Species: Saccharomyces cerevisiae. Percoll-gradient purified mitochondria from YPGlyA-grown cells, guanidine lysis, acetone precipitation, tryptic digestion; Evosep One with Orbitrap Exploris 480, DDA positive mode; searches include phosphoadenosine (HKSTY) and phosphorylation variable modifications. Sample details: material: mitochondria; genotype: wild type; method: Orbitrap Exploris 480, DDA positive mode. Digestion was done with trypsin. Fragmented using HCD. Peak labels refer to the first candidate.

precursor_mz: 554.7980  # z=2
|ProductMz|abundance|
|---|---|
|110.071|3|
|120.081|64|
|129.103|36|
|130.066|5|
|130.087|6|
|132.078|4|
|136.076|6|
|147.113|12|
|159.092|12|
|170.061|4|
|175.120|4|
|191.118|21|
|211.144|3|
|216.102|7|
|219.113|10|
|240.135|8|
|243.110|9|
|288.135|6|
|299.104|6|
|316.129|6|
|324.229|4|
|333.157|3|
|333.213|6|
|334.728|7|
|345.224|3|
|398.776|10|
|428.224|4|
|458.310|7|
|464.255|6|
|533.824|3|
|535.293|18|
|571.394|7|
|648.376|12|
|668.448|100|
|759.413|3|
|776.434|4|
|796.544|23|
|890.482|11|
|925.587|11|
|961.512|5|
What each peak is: y1 +K 147.113 | y3 +SV 333.213 | y4 +M 464.255 | y5 +A 535.293 | y6 +I 648.376 | y7 +Q 776.434 | y8 +N 890.482 | y9 +A 961.512 | b2 +FA 219.113 | b3 +N 333.157 | y1-H2O 129.103 | y1-NH3 130.087 | y7-NH3 759.413 | b3-NH3 316.129 | a2 191.118 | immonium F 120.081
Suggested sequence: FANQIAMSVK 0.99
Molecular formula: C49H81N13O14S
Monoisotopic mass: 1107.5747 Da
Precursor error: +6.1 ppm
Backbone bonds with an ion: 8 of 9
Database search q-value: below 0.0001
Organism: Saccharomyces cerevisiae
Measured neutral mass: 1107.581 Da